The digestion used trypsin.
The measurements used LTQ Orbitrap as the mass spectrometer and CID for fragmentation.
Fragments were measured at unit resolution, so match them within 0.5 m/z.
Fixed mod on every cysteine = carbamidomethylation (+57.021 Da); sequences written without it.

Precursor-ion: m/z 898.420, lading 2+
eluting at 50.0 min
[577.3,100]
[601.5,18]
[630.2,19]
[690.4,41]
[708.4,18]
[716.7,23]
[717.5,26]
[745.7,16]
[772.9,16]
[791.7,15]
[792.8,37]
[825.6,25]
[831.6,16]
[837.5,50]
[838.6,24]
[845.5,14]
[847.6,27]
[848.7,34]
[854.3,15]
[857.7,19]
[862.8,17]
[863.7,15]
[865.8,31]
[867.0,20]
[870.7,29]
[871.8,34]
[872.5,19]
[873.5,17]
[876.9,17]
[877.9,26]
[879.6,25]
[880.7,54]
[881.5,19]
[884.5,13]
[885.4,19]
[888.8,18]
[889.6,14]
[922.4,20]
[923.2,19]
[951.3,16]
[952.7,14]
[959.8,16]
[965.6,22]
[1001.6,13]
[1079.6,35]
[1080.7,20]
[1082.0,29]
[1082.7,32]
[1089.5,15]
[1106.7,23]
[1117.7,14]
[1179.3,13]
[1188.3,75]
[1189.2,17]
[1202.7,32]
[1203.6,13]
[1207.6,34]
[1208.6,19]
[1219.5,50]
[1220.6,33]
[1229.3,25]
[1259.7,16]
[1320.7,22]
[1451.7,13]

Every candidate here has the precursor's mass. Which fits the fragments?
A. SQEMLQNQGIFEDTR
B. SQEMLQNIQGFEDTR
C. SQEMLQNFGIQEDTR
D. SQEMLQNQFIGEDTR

SQEMLQNQFIGEDTR, labeled D. Matches among the b and y ions: 9 for A, 7 for B, 7 for C and 13 for D.

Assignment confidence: high
Labelled peaks: 577.3 is y5, 690.4 is y6, 717.5 is b6 or y12-H2O^2+, 837.5 is y7, 838.6 is y7 iso1, 965.6 is y8, 1079.6 is y9, 1080.7 is y9 iso1, 1089.5 is b9-NH3, 1106.7 is b9, 1202.7 is b10-NH3, 1203.6 is b10-NH3 iso1, 1207.6 is y10, 1208.6 is y10 iso1, 1219.5 is b10, 1220.6 is b10 iso1, 1259.7 is b11-NH3, 1320.7 is y11, 1451.7 is y12